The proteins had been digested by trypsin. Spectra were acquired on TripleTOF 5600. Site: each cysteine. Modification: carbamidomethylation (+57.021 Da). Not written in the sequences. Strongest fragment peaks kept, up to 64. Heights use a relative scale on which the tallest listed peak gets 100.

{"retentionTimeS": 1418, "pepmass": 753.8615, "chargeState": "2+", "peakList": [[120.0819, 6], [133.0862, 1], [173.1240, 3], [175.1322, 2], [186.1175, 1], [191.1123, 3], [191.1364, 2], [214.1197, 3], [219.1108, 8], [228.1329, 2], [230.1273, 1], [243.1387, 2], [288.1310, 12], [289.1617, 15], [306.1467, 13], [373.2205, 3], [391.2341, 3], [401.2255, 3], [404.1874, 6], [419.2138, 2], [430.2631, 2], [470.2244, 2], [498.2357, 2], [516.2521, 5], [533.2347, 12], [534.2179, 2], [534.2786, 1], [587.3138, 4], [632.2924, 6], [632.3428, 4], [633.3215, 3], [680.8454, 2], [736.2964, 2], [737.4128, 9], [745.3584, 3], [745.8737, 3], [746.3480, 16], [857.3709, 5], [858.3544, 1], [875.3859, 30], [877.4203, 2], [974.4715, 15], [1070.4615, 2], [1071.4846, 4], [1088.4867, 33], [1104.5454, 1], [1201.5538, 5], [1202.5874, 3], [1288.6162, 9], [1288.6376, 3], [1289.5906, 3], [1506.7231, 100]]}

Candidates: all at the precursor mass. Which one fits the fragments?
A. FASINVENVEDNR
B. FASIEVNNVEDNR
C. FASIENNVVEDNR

Answer: A
The b and y ion matches total 12 for A, 9 for B and 8 for C.

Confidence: 0.99
Peaks accounted for:
immonium F: 120.0819
internal-NV: 214.1197
b2: 219.1108
internal-IN: 228.1329
b3-H2O: 288.1310
y2: 289.1617
b3: 306.1467
b4-H2O: 401.2255
y3: 404.1874
b5-NH3: 516.2521
y4: 533.2347
y5: 632.2924
b6: 632.3428
parent-NH3++: 745.3584
y6: 746.3480
y7-H2O: 857.3709
y7-NH3: 858.3544
y7: 875.3859
y8: 974.4715
y9-NH3: 1071.4846
y9: 1088.4867
b11-NH3: 1201.5538
y11: 1288.6162
parent: 1506.7231